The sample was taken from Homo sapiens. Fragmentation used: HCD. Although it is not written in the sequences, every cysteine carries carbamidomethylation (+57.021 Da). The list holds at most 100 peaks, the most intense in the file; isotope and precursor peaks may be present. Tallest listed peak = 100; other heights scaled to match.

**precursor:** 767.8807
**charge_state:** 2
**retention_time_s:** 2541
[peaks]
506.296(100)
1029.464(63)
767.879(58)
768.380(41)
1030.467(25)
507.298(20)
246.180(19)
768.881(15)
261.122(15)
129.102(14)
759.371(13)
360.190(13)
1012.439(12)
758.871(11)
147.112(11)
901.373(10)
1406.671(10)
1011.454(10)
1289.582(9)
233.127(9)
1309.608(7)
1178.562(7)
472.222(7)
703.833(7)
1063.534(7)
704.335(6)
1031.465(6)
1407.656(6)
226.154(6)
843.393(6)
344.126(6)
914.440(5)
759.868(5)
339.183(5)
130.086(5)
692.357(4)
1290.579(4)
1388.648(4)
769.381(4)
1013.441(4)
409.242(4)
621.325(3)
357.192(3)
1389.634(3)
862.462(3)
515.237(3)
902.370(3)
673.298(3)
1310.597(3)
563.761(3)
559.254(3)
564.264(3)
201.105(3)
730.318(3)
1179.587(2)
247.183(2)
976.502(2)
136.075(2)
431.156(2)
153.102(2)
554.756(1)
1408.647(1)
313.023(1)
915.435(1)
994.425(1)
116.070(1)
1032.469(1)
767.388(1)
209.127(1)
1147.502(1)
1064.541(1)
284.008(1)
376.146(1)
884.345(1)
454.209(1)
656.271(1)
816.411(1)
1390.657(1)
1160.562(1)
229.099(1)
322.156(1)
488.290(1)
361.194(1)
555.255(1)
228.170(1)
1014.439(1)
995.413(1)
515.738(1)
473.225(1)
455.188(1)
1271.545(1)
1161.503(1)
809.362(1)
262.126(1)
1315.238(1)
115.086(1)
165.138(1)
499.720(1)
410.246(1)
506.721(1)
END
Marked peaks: y1 +K (147.112); y2 +V (246.180); y3 +Y (409.242); y4 +P (506.296); y5 +D (621.325); y6 +A (692.357); y8 +GL (862.462); y9 +N (976.502); y10 +S (1063.534); y11 +D (1178.562); y12 +M (1309.608); y13 +P (1406.671); y13^2 (703.833); b2 +KP (226.154); b3 +M (357.192); b4 +D (472.222); b5 +S (559.254); b6 +N (673.298); b7 +G (730.318); b8 +L (843.393); b9 +A (914.440); b10 +D (1029.464); b10^2 (515.237); b11^2 +P (563.761); b12 +Y (1289.582); b13 +V (1388.648); y1-18 (129.102); y1-17 (130.086); y2-18 (228.170); y11-18 (1160.562); y13-17 (1389.634); b2-17 (209.127); b3-18 (339.183); b4-18 (454.209); b4-17 (455.188); b6-17 (656.271); b10-18 (1011.454); b10-17 (1012.439); b10-17^2 (506.721); b11-18^2 (554.756); p-18^2 (758.871); p-17^2 (759.371); p^2 (767.879); PM-28 internal (201.105); PM internal (229.099); PY-28 internal (233.127); PY internal (261.122); PMD internal (344.126); PYV internal (360.190); PMDS internal (431.156); immonium Y (136.075); y2 M+1 (247.183); PY internal M+1 (262.126); PYV internal M+1 (361.194); y3 M+1 (410.246); b4 M+1 (473.225); y4 M+1 (507.298); b10^2 M+1 (515.738); b11-18^2 M+1 (555.255); b11^2 M+1 (564.264); y13^2 M+1 (704.335); p-17^2 M+1 (759.868); p^2 M+1 (768.380); p^2 M+2 (768.881); p^2 M+3 (769.381); b10-17 M+1 (1013.441); b10-17 M+2 (1014.439); b10 M+1 (1030.467); b10 M+2 (1031.465); b10 M+3 (1032.469); y10 M+1 (1064.541); b12 M+1 (1290.579)
Top candidate: KPMDSNGLADPYVK
Match confidence: confident
Modified residues: none | Elemental formula: C67H107N17O22S | Calculated mass: 1533.7497 Da | Precursor mass error: -1.9 ppm | Bonds covered: 13 of 13 | Taxon: Homo sapiens | Observed mass: 1533.747 Da